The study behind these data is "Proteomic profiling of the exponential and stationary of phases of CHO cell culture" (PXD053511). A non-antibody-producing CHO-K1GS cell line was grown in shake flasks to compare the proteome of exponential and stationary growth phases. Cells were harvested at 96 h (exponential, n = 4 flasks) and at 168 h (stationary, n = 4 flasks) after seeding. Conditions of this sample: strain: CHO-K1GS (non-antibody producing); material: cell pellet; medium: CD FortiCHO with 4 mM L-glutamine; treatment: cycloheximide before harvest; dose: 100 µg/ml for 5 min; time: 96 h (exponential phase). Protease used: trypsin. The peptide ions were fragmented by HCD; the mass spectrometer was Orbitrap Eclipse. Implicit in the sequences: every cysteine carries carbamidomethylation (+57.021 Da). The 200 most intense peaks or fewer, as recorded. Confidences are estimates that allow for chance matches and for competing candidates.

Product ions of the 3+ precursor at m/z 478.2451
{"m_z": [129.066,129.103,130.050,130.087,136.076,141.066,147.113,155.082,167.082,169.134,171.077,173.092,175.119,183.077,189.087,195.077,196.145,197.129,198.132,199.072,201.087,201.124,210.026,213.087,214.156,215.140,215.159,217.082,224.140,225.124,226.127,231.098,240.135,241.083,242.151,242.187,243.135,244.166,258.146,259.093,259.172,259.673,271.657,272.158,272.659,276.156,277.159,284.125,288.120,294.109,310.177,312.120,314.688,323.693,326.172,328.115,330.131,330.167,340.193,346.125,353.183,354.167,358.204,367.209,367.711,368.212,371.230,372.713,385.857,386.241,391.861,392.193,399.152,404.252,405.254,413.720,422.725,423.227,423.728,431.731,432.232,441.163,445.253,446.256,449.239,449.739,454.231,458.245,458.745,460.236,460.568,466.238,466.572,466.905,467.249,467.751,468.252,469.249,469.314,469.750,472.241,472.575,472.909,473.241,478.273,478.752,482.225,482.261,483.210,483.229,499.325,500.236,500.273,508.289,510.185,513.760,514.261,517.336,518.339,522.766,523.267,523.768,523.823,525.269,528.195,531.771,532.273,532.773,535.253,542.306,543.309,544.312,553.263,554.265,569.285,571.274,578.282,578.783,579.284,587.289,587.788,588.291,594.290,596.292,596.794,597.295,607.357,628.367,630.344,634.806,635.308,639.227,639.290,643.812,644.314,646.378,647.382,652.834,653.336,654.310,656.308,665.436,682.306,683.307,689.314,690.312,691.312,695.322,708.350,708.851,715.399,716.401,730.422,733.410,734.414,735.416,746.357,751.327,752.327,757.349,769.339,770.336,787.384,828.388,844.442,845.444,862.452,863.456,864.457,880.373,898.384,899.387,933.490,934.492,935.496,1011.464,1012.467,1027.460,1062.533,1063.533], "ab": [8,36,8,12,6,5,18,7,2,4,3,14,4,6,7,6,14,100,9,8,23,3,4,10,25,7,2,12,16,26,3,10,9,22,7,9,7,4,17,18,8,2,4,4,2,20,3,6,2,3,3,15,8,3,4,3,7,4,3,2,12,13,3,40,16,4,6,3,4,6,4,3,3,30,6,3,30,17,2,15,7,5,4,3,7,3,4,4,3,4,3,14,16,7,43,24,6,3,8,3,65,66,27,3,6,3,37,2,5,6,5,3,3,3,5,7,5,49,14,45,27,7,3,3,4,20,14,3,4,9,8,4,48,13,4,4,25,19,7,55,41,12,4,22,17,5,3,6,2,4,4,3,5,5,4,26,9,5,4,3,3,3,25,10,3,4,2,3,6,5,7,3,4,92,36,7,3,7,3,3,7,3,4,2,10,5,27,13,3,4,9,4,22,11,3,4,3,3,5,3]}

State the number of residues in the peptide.
12 amino acid residues.

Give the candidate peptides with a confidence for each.
QLEEAESELKEK
Posterior probability: 99%
Next best: none found

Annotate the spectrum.
- y1-H2O, 129.103
- y1-NH3, 130.087
- y1, 147.113
- EA-CO internal, 173.092
- EA-H2O internal, 183.077
- ES-CO internal, 189.087
- ES-H2O internal, 199.072
- EA internal, 201.087
- a2, 214.156
- LE-CO internal, 215.140
- a2 13C, 215.159
- ES internal, 217.082
- b2-H2O, 224.140
- b2-NH3, 225.124
- b2-NH3 13C, 226.127
- EE-CO internal, 231.098
- EE-H2O internal, 241.083
- b2, 242.151
- LK internal, 242.187
- LE internal, 243.135
- y2-H2O, 258.146
- EE internal, 259.093
- y4^2, 259.172
- y4^2 13C, 259.673
- y2, 276.156
- y2 13C, 277.159
- AES internal, 288.120
- EEA-H2O internal, 312.120
- y5-H2O^2, 314.688
- y5^2, 323.693
- ESE-H2O internal, 328.115
- EEA internal, 330.131
- SEL internal, 330.167
- ESE internal, 346.125
- b3-H2O, 353.183
- b3-NH3, 354.167
- y6-H2O^2, 358.204
- y6^2, 367.209
- y6^2 13C, 367.711
- y6^2 13C2, 368.212
- ELK internal, 371.230
- y3-H2O, 386.241
- y3, 404.252
- y3 13C, 405.254
- y7-H2O^2, 422.725
- y7-H2O^2 13C, 423.227
- y7-H2O^2 13C2, 423.728
- y7^2, 431.731
- y7^2 13C, 432.232
- y8-H2O^2, 458.245
- y8-H2O^2 13C, 458.745
- y8^2, 467.249
- y8^2 13C, 467.751
- y8^2 13C2, 468.252
- prec-H2O^3, 472.241
- prec-H2O^3 13C, 472.575
- prec-H2O^3 13C2, 472.909
- prec-H2O^3 13C3, 473.241
- b4-H2O, 482.225
- b4-NH3, 483.210
- b4-H2O 13C, 483.229
- y4-H2O, 499.325
- b4, 500.236
- ELKE internal, 500.273
- y4, 517.336
- y4 13C, 518.339
- y9-H2O^2, 522.766
- y9-H2O^2 13C, 523.267
- y9-H2O^2 13C2, 523.768
- y9^2, 531.771
- y9^2 13C, 532.273
- y9^2 13C2, 532.773
- b5-H2O, 553.263
- b5-H2O 13C, 554.265
- b5, 571.274
- y10-H2O^2, 587.289
- y10-H2O^2 13C, 587.788
- y10-H2O^2 13C2, 588.291
- y10^2, 596.292
- y10^2 13C, 596.794
- y10^2 13C2, 597.295
- y5-H2O, 628.367
- b11-H2O^2, 634.806
- b11-H2O^2 13C, 635.308
- b11^2, 643.812
- b11^2 13C, 644.314
- y5, 646.378
- y5 13C, 647.382
- y11^2, 652.834
- y11^2 13C, 653.336
- b6-H2O, 682.306
- b6-H2O 13C, 683.307
- y6-H2O, 715.399
- y6-H2O 13C, 716.401
- y6, 733.410
- y6 13C, 734.414
- y6 13C2, 735.416
- b7-H2O, 769.339
- b7-H2O 13C, 770.336
- y7-H2O, 844.442
- y7-H2O 13C, 845.444
- y7, 862.452
- y7 13C, 863.456
- y7 13C2, 864.457
- b8-H2O, 898.384
- b8-H2O 13C, 899.387
- y8, 933.490
- y8 13C, 934.492
- y8 13C2, 935.496
- b9-H2O, 1011.464
- b9-H2O 13C, 1012.467
- y9, 1062.533
- y9 13C, 1063.533

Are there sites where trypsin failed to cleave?
1, on the C-terminal side of K10.

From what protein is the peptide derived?
Laminin subunit gamma-1 (Lamc1, A0A8C2LYC0), residues 1465 to 1476 (shared; other genes: 1).

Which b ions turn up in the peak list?
b2, b4, b5 and b11.

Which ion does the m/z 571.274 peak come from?
That's b5 at m/z 571.274, in other words the first 5 residues (QLEEA), charge 1+.